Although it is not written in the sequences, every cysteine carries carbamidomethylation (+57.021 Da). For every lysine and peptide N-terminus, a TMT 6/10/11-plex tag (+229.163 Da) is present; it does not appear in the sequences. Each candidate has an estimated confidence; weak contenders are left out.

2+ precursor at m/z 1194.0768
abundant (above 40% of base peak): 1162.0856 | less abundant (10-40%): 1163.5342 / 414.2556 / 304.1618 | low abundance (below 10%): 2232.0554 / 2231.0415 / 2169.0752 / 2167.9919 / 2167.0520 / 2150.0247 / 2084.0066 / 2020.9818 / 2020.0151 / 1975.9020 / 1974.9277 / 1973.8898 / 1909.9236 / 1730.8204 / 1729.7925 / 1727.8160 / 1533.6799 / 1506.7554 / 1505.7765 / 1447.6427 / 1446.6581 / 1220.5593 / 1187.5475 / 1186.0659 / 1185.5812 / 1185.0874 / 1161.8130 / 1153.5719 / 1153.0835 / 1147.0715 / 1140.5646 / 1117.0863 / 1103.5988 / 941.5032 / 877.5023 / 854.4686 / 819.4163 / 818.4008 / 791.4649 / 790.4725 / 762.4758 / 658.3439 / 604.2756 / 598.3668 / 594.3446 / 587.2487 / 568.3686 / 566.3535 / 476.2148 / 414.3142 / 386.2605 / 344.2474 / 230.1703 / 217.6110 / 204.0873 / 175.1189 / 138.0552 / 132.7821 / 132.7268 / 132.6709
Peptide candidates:
#1 PSPM[Oxidation]PVSPECLETLQGDER (confidence 0.70)
#2 PSP[Oxidation]MPVSPECLETLQGDER (confidence 0.25)
The peaks do not settle the modification site.
Protein match: Chromogranin-A (Chga, P10354)
Ions assigned for the first candidate: 175.1189 = y1+, 230.1703 = whole tag, 304.1618 = y2+, 386.2605 = a2+, 414.2556 = b2+, 476.2148 = y4+, 587.2487 = y5-NH3+, 594.3446 = b4-CH4SO+, 604.2756 = y5+, 658.3439 = b4+, 790.4725 = b6-CH4SO+, 818.4008 = y7+, 854.4686 = b6+, 877.5023 = b7-CH4SO+, 941.5032 = b7+, 1103.5988 = b9-CH4SO+, 1185.0874 = parent-H2O++, 1185.5812 = parent-NH3++, 1220.5593 = y10+, 1446.6581 = y12+, 1533.6799 = y13+, 1729.7925 = y15+, 1973.8898 = y17+, 2084.0066 = b17+

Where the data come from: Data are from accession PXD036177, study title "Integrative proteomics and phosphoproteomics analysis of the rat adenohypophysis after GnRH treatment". The sample was prepared from Rattus norvegicus. Sample conditions: material: adenohypophysis; multiplexed conditions: negative control and GnRH (gonadorelin) treated. Cleaved with trypsin. Fragmentation was carried out by HCD, with Q Exactive HF as the instrument.